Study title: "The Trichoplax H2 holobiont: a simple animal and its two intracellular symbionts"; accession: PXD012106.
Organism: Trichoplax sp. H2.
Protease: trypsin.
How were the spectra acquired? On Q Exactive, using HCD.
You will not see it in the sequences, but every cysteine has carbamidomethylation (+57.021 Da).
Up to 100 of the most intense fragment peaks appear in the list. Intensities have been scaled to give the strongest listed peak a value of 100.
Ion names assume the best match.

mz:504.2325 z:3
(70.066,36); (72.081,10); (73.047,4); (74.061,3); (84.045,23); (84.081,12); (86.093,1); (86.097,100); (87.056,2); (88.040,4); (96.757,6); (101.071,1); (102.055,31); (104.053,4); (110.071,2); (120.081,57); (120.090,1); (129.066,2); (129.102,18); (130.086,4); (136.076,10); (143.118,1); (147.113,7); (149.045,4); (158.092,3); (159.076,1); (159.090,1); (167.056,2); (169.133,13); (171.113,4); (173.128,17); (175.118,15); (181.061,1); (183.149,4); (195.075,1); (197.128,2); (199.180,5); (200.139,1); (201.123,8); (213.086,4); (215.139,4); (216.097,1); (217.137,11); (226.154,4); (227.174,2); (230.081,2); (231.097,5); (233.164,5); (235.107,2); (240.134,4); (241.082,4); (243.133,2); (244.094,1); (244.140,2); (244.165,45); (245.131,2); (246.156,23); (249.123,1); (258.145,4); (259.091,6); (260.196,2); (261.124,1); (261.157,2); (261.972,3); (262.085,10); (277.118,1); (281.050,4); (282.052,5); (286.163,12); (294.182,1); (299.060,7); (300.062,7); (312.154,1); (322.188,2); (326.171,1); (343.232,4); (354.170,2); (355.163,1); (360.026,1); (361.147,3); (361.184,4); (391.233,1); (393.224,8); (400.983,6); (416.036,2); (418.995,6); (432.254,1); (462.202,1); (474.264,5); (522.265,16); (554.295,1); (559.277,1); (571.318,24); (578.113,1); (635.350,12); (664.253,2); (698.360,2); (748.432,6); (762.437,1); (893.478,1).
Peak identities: 175.118 = y1+ +R, 246.156 = y2+ +A, 361.184 = y3+ +D, 474.264 = y4+ +L, 571.318 = y5+ +P, 286.163 = y5++, 262.085 = b2+ +NM(ox), 462.202 = b4+ +VT, 664.253 = b6+ +SD, 158.092 = y1-NH3+, 554.295 = y5-NH3+, 87.056 = a1+, 173.128 = internal-VT-CO, 201.123 = internal-VT, 249.123 = internal-FE-CO, 277.118 = internal-FE, 326.171 = internal-PLD, 70.066 = immonium P, 72.081 = immonium V, 74.061 = immonium T, 84.045 = immonium E-H2O, 86.097 = immonium L/I, 88.040 = immonium D, 102.055 = immonium E, 104.053 = immonium M, 120.081 = immonium F
Possible peptides:
1. NM(ox)VTSDFEPLDAR | 99%
Mods: oxidation on M2
Error: -0.9 ppm
Explained intensity: 55%
Backbone bonds with an ion: 8 of 12
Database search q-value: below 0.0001
Protein: Aminopeptidase (TRIADDRAFT_36517, B3S7T8)
Protein positions: 127-139
Neutral mass: 1509.676 Da
Order not shown by the fragments: N1-M2, V3-T4, S5-D6, F7-E8